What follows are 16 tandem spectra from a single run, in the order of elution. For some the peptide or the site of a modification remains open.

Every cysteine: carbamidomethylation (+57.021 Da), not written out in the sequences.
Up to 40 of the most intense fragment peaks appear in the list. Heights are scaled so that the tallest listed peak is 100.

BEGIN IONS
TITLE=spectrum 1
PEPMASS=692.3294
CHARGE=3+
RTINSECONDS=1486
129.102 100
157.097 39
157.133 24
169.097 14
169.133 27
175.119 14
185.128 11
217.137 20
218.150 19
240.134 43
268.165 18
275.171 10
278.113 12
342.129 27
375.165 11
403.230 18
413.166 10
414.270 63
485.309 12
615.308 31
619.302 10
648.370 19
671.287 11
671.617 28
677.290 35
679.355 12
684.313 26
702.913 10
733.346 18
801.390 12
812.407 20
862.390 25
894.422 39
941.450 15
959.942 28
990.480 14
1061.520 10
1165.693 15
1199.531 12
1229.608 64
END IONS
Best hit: [Carbamyl]-LMGEDEKPAAKENSEGAGAK
Confidence in the match: 99%
Mass error: +1.3 ppm
Explained intensity: 54%
Matched peaks: y2 = 218.15; y3 = 275.17; y5 = 403.23; y7 = 619.30; y8 = 733.35; y9 = 862.39; y10 = 990.48; y11 = 1061.52; y13 = 1229.61; y13^2 = 615.31; y14^2 = 679.36; y16^2 = 801.39; y18^2 = 894.42; y19^2 = 959.94; b1 = 157.10; a1 = 129.10; PA internal = 169.10; PAA internal = 240.13

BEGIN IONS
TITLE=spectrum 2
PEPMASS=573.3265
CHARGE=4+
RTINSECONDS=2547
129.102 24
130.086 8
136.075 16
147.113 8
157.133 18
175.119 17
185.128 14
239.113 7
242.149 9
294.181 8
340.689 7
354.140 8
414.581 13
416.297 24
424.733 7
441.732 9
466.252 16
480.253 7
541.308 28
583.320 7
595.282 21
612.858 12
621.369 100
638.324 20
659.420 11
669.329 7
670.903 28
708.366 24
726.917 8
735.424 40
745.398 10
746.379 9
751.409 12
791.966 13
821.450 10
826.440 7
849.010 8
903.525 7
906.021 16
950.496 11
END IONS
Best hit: LQTHDIIEVPTRLDKDKLR
Confidence in the match: 99%
Mass error: -1.6 ppm
Explained intensity: 61%
Matched peaks: y1 = 175.12; y3 = 416.30; y5 = 659.42; y10^2 = 621.37; y10^3 = 414.58; y11^2 = 670.90; y12^2 = 735.42; y13^2 = 791.97; y15^2 = 906.02; b2 = 242.15; b4 = 480.25; b5 = 595.28; b6 = 708.37; b7 = 821.45; b8 = 950.50; y10-17^2 = 612.86; y12-17^2 = 726.92; TH internal = 239.11; THD internal = 354.14; PTRLD internal = 583.32

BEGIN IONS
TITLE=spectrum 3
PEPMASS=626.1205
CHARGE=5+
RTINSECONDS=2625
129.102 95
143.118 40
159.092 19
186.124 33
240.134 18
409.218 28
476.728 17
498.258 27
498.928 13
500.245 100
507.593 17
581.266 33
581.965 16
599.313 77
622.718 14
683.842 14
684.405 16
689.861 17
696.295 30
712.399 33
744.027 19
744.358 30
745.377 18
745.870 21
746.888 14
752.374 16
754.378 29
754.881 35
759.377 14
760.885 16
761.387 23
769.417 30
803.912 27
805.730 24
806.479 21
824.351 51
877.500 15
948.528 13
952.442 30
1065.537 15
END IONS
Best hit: RVEDVLGKGWENHVEGQKLKQDGDSFR
Confidence in the match: 99%
Mass error: +0.6 ppm
Explained intensity: 76%
Matched peaks: y3 = 409.22; y5 = 581.27; y6 = 696.30; y7 = 824.35; y8 = 952.44; y8^2 = 476.73; y9 = 1065.54; y12^2 = 689.86; y13^2 = 754.38; y14^2 = 803.91; y15^3 = 581.97; y19^3 = 744.03; y21^3 = 805.73; b4 = 500.25; b5 = 599.31; b6 = 712.40; b7 = 769.42; b13^2 = 760.89; b13^3 = 507.59; y13-18^2 = 745.38; y13-17^2 = 745.87; b12-17^2 = 683.84; b13-17^2 = 752.37; a6 = 684.41; precursor-17^5 = 622.72; GK internal = 186.12; W immonium = 159.09; y19^3 isotope = 744.36; y13^2 isotope = 754.88; b13^2 isotope = 761.39

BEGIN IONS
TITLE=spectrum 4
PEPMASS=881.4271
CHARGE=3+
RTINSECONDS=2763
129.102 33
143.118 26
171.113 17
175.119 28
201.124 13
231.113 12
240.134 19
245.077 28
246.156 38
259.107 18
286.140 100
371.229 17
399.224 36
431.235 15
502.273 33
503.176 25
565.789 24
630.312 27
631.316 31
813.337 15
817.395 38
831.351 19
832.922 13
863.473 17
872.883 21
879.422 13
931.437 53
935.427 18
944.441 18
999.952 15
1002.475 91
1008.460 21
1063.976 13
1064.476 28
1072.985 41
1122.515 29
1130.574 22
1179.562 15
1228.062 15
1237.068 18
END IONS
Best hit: AVDLVEEESGAPGEEQRRWEEAR
Confidence in the match: 90%
Mass error: +8.6 ppm
Explained intensity: 51%
Matched peaks: y1 = 175.12; y2 = 246.16; y8 = 1130.57; y8^2 = 565.79; y9^2 = 630.31; y15^2 = 879.42; y17^2 = 1008.46; y18^2 = 1072.99; y19^2 = 1122.52; b2 = 171.11; b3 = 286.14; b4 = 399.22; y16-17^2 = 935.43; y17-17^2 = 999.95; y18-18^2 = 1063.98; y18-17^2 = 1064.48; y21-17^2 = 1228.06; b12-18 = 1179.56; a2 = 143.12; a4 = 371.23

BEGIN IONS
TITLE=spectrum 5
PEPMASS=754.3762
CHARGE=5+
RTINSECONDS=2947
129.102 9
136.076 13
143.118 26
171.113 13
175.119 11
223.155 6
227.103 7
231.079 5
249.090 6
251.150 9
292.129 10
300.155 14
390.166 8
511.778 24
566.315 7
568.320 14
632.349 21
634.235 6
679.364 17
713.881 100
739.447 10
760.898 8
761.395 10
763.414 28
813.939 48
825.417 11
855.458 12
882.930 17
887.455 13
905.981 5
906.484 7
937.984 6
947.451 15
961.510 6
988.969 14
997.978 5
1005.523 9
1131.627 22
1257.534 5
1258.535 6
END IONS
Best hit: GIELAVRPHSAPEYEDETM[Oxidation]TVYQIPIHSEQRR
Confidence in the match: 99%
Mass error: +1.9 ppm
Explained intensity: 95%
Matched peaks: y1 = 175.12; y8^2 = 511.78; y9^2 = 568.32; y10^2 = 632.35; y11^2 = 713.88; y12^2 = 763.41; y13^2 = 813.94; y14^2 = 887.46; y15^2 = 937.98; b2 = 171.11; b3 = 300.16; b7 = 739.45; b11 = 1131.63; b11^2 = 566.32; b13^2 = 679.36; b14^2 = 760.90; b15^2 = 825.42; b16^2 = 882.93; b17^2 = 947.45; b18^2 = 997.98; y8-17 = 1005.52; y14-64^2 = 855.46; y15-64^2 = 905.98; b18-18^2 = 988.97; a2 = 143.12; IH-28 internal = 223.16; PE internal = 227.10; TM[Oxidation]-18 internal = 231.08; TM[Oxidation] internal = 249.09; IH internal = 251.15; YQ internal = 292.13; PEY internal = 390.17; PEYED internal = 634.24; Y immonium = 136.08; b14^2 isotope = 761.40; y15-64^2 isotope = 906.48

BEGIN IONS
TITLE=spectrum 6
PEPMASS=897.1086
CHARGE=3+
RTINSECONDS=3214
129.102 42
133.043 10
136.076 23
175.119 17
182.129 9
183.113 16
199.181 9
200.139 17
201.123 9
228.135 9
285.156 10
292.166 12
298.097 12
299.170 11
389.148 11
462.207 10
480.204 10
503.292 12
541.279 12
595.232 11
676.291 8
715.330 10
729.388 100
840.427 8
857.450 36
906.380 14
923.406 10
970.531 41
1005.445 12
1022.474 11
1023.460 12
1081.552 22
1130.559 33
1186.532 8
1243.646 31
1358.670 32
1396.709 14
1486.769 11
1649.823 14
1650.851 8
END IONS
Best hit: QVCHSVETVYKDLCLQPEQSLR
Confidence in the match: 99%
Mass error: +1.5 ppm
Explained intensity: 73%
Matched peaks: y1 = 175.12; y4 = 503.29; y6 = 729.39; y7 = 857.45; y8 = 970.53; y9 = 1130.56; y10 = 1243.65; y11 = 1358.67; y12 = 1486.77; y13 = 1649.82; b2 = 228.14; y7-17 = 840.43; b5-17 = 595.23; b8-18 = 923.41; b8-18^2 = 462.21; b9-18 = 1022.47; b9-17 = 1023.46; b12-17^2 = 715.33; a2 = 200.14; TV-18 internal = 183.11; TV internal = 201.12; YK internal = 292.17; CH internal = 298.10; DLC internal = 389.15; C(cam) immonium = 133.04; Y immonium = 136.08

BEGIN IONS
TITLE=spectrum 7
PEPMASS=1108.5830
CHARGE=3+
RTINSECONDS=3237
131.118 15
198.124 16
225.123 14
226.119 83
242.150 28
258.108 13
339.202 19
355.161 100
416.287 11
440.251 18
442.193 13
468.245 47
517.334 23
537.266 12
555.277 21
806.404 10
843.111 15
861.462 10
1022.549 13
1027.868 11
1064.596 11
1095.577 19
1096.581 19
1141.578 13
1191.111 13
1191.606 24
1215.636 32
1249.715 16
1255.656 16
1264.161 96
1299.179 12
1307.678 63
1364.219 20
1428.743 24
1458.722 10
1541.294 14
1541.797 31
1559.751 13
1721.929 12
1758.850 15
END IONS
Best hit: LQPQEISPPPTANLDRSNDKVYENVTGLVK selected as M+1
Confidence in the match: 90%
Explained intensity: 76%
Matched peaks: y4 = 416.29; y5 = 517.33; y9 = 1022.55; y11 = 1249.72; y15 = 1721.93; y15^2 = 861.46; y22^2 = 1215.64; y23^2 = 1264.16; y24^2 = 1307.68; y25^2 = 1364.22; y26^2 = 1428.74; y28^2 = 1541.29; y28^3 = 1027.87; b2 = 242.15; b3 = 339.20; y23-17^2 = 1255.66; b2-17 = 225.12; QP-28 internal = 198.12; QP internal = 226.12; QE internal = 258.11; PQE internal = 355.16; PQEI internal = 468.25; PQEIS internal = 555.28; y28^2 isotope = 1541.80

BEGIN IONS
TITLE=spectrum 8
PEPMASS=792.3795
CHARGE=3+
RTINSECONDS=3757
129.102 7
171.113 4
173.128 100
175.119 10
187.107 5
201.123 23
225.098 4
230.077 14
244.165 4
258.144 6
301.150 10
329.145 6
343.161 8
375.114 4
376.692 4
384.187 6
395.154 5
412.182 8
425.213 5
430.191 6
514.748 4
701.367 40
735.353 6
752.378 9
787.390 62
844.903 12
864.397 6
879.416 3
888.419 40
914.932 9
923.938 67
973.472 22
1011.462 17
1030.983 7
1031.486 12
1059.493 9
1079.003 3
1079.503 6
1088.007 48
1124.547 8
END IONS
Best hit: SLGGDVASDGDFLIFEGNRYSR
Confidence in the match: 99%
Mass error: -1.0 ppm
Explained intensity: 94%
Matched peaks: y1 = 175.12; y3 = 425.21; y6 = 752.38; y6^2 = 376.69; y8^2 = 514.75; y11^2 = 701.37; y13^2 = 787.39; y14^2 = 844.90; y15^2 = 888.42; y16^2 = 923.94; y17^2 = 973.47; y18^2 = 1030.98; y19^2 = 1059.49; y20^2 = 1088.01; b2 = 201.12; b3 = 258.14; b5 = 430.19; y6-17 = 735.35; y7-17 = 864.40; y8-17 = 1011.46; y9-17 = 1124.55; y15-18^2 = 879.42; y16-18^2 = 914.93; y20-18^2 = 1079.00; y20-17^2 = 1079.50; b5-18 = 412.18; a2 = 173.13; LG internal = 171.11; GGD internal = 230.08; GGDV internal = 329.15; LGGD internal = 343.16; SDGD internal = 375.11; y18^2 isotope = 1031.49

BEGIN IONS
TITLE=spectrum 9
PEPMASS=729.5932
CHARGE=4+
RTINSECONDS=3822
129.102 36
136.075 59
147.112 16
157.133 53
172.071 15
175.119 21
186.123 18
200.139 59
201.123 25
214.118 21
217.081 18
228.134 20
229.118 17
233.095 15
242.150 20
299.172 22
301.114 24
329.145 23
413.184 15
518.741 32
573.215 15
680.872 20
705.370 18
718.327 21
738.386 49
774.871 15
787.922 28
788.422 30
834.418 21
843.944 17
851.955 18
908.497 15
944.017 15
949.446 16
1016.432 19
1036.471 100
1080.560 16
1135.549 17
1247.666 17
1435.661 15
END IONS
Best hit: EMGLCWKEVAYLGNEVSDEECLKR
Confidence in the match: 90%
Mass error: +4.7 ppm
Explained intensity: 53%
Matched peaks: y1 = 175.12; y5 = 705.37; y6 = 834.42; y7 = 949.45; y8 = 1036.47; y8^2 = 518.74; y9 = 1135.55; y12 = 1435.66; y12^2 = 718.33; y13^2 = 774.87; y3-17^2 = 200.14; b4-18 = 413.18; b5-18 = 573.22; b8-18 = 1016.43; a2 = 233.10; GN internal = 172.07; EV-28 internal = 201.12; EV internal = 229.12; GNE internal = 301.11; Y immonium = 136.08

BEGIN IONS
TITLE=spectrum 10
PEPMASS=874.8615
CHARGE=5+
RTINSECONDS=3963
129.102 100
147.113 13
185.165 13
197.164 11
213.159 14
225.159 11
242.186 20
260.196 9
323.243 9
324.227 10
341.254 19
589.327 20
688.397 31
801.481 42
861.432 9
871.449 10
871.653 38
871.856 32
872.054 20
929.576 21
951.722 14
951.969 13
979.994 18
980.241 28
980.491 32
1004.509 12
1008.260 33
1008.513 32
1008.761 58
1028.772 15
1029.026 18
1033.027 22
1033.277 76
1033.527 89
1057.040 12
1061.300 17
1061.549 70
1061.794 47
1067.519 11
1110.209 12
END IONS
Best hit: KLVILEGELERSEERAEVAESKCGDLEEELKIVTNNLK
Confidence in the match: 60%
Matched peaks: y1 = 147.11; y2 = 260.20; y5 = 589.33; y6 = 688.40; y7 = 801.48; y8 = 929.58; b2 = 242.19; b3 = 341.25; b29^3 = 1110.21; y1-18 = 129.10; b2-17 = 225.16; b3-18 = 323.24; b3-17 = 324.23; precursor-17^5 = 871.45; precursor-17^5 isotope = 871.65; precursor-17^5 2nd isotope = 871.86; precursor-17^5 3rd isotope = 872.05

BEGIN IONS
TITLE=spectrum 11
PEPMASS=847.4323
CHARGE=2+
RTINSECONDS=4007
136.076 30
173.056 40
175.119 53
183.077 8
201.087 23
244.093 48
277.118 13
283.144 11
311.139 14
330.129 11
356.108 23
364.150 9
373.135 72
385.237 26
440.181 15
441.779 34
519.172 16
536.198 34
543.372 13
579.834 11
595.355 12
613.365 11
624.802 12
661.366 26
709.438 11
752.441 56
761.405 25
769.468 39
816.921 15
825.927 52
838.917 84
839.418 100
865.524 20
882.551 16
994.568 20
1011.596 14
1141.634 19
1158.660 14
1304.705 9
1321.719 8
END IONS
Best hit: [Carbamyl]-EAEYFELPELVRR
Confidence in the match: 99%
Mass error: +1.7 ppm
Explained intensity: 86%
Matched peaks: y1 = 175.12; y4 = 543.37; y6 = 769.47; y6^2 = 385.24; y7 = 882.55; y7^2 = 441.78; y8 = 1011.60; y9 = 1158.66; y9^2 = 579.83; y10 = 1321.72; y10^2 = 661.37; y12^2 = 761.41; b1 = 173.06; b2 = 244.09; b3 = 373.14; b4 = 536.20; y6-17 = 752.44; y7-17 = 865.52; y8-17 = 994.57; y9-17 = 1141.63; y10-17 = 1304.71; precursor-17^2 = 838.92; AE-18 internal = 183.08; AE internal = 201.09; FE internal = 277.12; YF-28 internal = 283.14; YF internal = 311.14; AEY internal = 364.15; EYF internal = 440.18; PELVR internal = 595.36; Y immonium = 136.08; precursor-17^2 isotope = 839.42

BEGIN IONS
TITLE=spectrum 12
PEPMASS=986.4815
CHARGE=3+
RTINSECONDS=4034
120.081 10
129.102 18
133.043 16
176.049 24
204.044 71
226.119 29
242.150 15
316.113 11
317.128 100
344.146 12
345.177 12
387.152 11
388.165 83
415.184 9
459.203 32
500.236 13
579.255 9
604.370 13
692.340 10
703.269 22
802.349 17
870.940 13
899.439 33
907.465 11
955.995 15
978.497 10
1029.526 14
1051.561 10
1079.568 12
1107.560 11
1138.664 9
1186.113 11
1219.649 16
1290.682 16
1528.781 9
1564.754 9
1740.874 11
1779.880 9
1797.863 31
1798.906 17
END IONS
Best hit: [Acetyl]-CLAAEDVVFIGPDTHAIQAMGDKIESK
Confidence in the match: 90%
Mass error: -2.8 ppm
Explained intensity: 49%
Matched peaks: y5 = 604.37; y8 = 907.47; y9 = 978.50; y11 = 1219.65; y12 = 1290.68; y14 = 1528.78; y16 = 1740.87; y16^2 = 870.94; y17 = 1797.86; y17^2 = 899.44; y18^2 = 956.00; y19^2 = 1029.53; y22^2 = 1186.11; y1-18 = 129.10; y3-18 = 345.18; y17-18 = 1779.88; AED internal = 316.11; EDV internal = 344.15; AAED internal = 387.15; QAMG internal = 388.17; AEDV internal = 415.18; F immonium = 120.08; C(cam) immonium = 133.04

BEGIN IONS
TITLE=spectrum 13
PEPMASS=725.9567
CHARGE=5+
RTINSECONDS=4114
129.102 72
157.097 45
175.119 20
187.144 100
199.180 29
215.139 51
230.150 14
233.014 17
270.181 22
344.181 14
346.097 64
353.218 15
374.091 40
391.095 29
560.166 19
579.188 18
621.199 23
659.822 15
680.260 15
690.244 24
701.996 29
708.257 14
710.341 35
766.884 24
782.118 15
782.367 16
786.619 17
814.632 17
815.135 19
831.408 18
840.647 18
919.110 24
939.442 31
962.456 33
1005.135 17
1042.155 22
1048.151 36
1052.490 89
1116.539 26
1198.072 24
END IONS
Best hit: [Carbamyl]-LITLEEEMTKYKPESEELTAERITEFCHR
Confidence in the match: 99%
Mass error: +0.9 ppm
Explained intensity: 64%
Matched peaks: y1 = 175.12; y7 = 962.46; y10^2 = 659.82; y11^2 = 710.34; y12^2 = 766.88; y13^2 = 831.41; y15^2 = 939.44; y17^2 = 1052.49; y17^3 = 702.00; y18^2 = 1116.54; y19^2 = 1198.07; y22^3 = 919.11; y24^3 = 1005.14; y25^3 = 1048.15; b1 = 157.10; b2 = 270.18; b3-18 = 353.22; a1 = 129.10; IT-28 internal = 187.14; IT internal = 215.14; TK internal = 230.15; TLE internal = 344.18

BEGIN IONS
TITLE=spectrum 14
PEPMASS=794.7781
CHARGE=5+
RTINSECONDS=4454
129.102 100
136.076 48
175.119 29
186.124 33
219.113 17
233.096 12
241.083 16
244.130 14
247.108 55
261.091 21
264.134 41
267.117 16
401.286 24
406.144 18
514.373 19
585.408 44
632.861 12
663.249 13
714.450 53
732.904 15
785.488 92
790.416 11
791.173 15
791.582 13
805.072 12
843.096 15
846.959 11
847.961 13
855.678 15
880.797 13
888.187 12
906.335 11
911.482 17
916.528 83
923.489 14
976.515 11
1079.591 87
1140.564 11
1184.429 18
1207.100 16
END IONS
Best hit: QYMEEENYDKIISECSKEIDAEGKYMAEALLLR selected as M+1
Confidence in the match: 90%
Explained intensity: 70%
Matched peaks: y1 = 175.12; y3 = 401.29; y4 = 514.37; y5 = 585.41; y6 = 714.45; y7 = 785.49; y8 = 916.53; y9 = 1079.59; y11^2 = 632.86; y13^2 = 732.90; y14^2 = 790.42; y15^2 = 846.96; y16^2 = 911.48; y21^2 = 1207.10; y21^3 = 805.07; b3-17 = 406.14; b5-18 = 663.25; b7-18 = 906.34; b9-18 = 1184.43; a2 = 264.13; precursor-17^5 = 791.17; GK internal = 186.12; ME-28 internal = 233.10; DK internal = 244.13; ME internal = 261.09; Y immonium = 136.08

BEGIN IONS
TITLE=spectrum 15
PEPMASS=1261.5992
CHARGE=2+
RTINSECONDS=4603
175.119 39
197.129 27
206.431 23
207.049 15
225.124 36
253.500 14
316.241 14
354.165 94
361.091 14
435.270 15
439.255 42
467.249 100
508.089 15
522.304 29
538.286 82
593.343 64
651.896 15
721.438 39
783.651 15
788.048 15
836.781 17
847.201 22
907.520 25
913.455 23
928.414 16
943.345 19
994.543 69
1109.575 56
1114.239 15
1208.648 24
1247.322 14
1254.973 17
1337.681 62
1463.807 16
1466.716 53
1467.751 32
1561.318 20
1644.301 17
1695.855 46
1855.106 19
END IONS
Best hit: [Gln->pyro-Glu]-QLELACETQEEVDSWKASFLR
Confidence in the match: 99%
Mass error: +1.7 ppm
Explained intensity: 71%
Matched peaks: y1 = 175.12; y3 = 435.27; y4 = 522.30; y5 = 593.34; y6 = 721.44; y7 = 907.52; y8 = 994.54; y9 = 1109.58; y10 = 1208.65; y11 = 1337.68; y12 = 1466.72; y14 = 1695.86; b2 = 225.12; b3 = 354.17; b4 = 467.25; b5 = 538.29; b8 = 928.41; a2 = 197.13; a4 = 439.26

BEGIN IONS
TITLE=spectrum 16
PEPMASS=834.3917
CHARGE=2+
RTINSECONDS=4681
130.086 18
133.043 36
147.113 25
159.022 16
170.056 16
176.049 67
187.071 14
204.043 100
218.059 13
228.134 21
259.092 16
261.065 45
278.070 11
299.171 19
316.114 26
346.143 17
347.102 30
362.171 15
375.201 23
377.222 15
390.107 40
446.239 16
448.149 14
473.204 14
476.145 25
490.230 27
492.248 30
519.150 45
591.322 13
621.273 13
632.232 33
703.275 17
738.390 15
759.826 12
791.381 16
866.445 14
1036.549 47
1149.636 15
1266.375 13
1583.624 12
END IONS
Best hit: [Carbamyl]-CGEEIAVQFVDMVK
Confidence in the match: 99%
Mass error: -0.4 ppm
Explained intensity: 79%
Matched peaks: y1 = 147.11; y3 = 377.22; y4 = 492.25; y5 = 591.32; y6 = 738.39; y7 = 866.45; y9 = 1036.55; y10 = 1149.64; b1 = 204.04; b2 = 261.07; b3 = 390.11; b4 = 519.15; b5 = 632.23; b6 = 703.28; y1-17 = 130.09; a1 = 176.05; GE internal = 187.07; VQ internal = 228.13; EE internal = 259.09; AVQ internal = 299.17; GEE internal = 316.11; VDM internal = 346.14; FVD internal = 362.17; VQF internal = 375.20; AVQF internal = 446.24; QFVD internal = 490.23; C(cam) immonium = 133.04

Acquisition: Sample organism: Homo sapiens. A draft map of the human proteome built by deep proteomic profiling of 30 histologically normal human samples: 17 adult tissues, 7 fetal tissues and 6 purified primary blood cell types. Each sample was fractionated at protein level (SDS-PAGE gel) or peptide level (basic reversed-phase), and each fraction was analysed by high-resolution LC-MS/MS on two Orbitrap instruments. The protease used was trypsin. The experiment used HCD for fragmentation.